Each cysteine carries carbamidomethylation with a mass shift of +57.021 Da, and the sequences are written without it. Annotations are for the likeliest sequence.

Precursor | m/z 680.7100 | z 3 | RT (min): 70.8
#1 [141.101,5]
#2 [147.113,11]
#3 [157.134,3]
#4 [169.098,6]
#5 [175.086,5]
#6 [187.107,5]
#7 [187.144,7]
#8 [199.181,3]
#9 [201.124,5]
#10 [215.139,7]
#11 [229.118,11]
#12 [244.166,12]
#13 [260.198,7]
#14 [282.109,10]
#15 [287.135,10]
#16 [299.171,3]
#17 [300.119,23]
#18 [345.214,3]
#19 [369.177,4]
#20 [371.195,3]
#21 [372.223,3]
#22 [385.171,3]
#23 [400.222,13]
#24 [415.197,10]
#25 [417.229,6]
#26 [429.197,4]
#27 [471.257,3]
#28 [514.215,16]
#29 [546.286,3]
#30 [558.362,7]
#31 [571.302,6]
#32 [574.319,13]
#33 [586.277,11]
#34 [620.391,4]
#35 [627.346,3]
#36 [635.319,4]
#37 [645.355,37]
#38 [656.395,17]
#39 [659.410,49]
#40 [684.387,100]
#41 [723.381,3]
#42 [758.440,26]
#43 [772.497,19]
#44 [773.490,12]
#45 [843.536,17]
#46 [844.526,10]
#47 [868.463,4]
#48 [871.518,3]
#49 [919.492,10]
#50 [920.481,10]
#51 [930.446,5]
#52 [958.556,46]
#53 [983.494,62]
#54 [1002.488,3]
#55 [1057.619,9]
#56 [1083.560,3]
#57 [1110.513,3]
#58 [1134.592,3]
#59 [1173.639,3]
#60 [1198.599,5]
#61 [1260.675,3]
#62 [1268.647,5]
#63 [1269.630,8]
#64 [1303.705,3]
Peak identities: 684.387 b6 | 983.494 b9 | 659.410 y6 | 958.556 y9 | 300.119 internal-PSD | 772.497 y7 | 843.536 y8 | 656.395 a6 | 514.215 internal-PSDVD | 400.222 internal-AITN | 147.113 y1 | 287.135 internal-TNA | 282.109 internal-PSD-H2O | 1057.619 y10 | 215.139 internal-IT | 260.198 y2 | 558.362 y5 | 187.144 y3++ | 571.302 b5 | 417.229 b3 | 1268.647 b12 | 620.391 b6-CH4SO | 868.463 b8 | 299.171 internal-NAI
Putative IDs:
  M(ox)IRPGLPSDVDAITNAIIK (confidence 98%)
Modified residues: oxidation on M1
Calculated mass: 2039.1085 Da
Mass error: -0.2 ppm
Explained intensity: 63%
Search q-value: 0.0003
Source protein: N-acetyltransferase domain-containing protein (SMACR_00780, A0A8S8ZZ45)
Position in protein: 7-25
Precursor neutral mass: 2039.108 Da
Residues whose order the peaks leave open: M1-R3, P4-G5, P7-S8, N15-A16

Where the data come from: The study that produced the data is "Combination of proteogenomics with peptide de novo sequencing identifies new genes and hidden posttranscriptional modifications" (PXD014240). This one is from Sordaria macrospora. The sample: strain: R19027 (wild type); genotype: wild type; genome: PRJNA391581; material: mycelium; time: 7 days; medium: BMM liquid medium; method: trypsin digestion, pH 8. Protease used: trypsin.